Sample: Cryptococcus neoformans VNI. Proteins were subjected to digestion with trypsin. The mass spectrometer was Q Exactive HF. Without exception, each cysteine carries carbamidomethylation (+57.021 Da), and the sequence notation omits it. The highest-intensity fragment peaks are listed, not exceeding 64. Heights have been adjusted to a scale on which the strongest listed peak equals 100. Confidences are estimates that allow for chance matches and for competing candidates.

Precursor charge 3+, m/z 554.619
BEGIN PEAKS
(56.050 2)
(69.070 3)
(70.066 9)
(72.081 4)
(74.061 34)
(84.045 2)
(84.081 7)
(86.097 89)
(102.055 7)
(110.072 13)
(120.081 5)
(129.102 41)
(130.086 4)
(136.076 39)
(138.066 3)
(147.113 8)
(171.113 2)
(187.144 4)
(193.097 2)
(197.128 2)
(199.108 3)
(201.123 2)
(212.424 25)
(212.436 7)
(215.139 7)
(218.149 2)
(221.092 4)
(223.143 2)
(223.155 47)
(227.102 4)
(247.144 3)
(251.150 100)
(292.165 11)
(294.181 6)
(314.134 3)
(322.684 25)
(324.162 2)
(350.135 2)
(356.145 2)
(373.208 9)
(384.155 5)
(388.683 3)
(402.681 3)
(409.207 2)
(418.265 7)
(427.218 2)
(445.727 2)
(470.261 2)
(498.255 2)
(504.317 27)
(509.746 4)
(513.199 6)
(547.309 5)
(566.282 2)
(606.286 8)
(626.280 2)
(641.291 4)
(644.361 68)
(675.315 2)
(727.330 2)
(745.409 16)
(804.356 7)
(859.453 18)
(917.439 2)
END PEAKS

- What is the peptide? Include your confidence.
  YKYGYEITPESLAK
Assignment confidence: near certain
Other contenders: none

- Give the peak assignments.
  86.10: immonium L/I; 644.36: y6; 129.10: y1-H2O; 136.08: immonium Y; 74.06: y1++; 322.68: y6++; 745.41: y7; 292.17: b2; 70.07: immonium P; 373.21: y7++; 147.11: y1; 84.08: immonium K-NH3; 418.27: y4; 215.14: int. IT; 804.36: b6; 102.06: immonium E; 513.20: int. YGYE; 547.31: y5; 384.16: int. YGY; 187.14: int. IT-CO; 130.09: y1-NH3; 227.10: int. PE; 221.09: int. YG; 509.75: b8++; 402.68: b6++; 314.13: int. PES; 199.11: int. TP; 427.22: int. PESL; 84.05: immonium E-H2O; 218.15: y2; 498.26: int. PESLA; 193.10: int. YG-CO; 917.44: b7; 350.14: int. GYE; 675.32: b5; 197.13: int. IT-H2O; 201.12: y2-NH3; 171.11: int. TP-CO

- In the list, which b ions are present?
  b2, b5, b6, b7 and b8.

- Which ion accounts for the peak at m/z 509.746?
  You are looking at b8++ at m/z 509.746, which corresponds to the first 8 residues (YKYGYEIT), charge 2+.

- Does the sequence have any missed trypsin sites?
  Yes, 1; the enzyme did not cut after K2.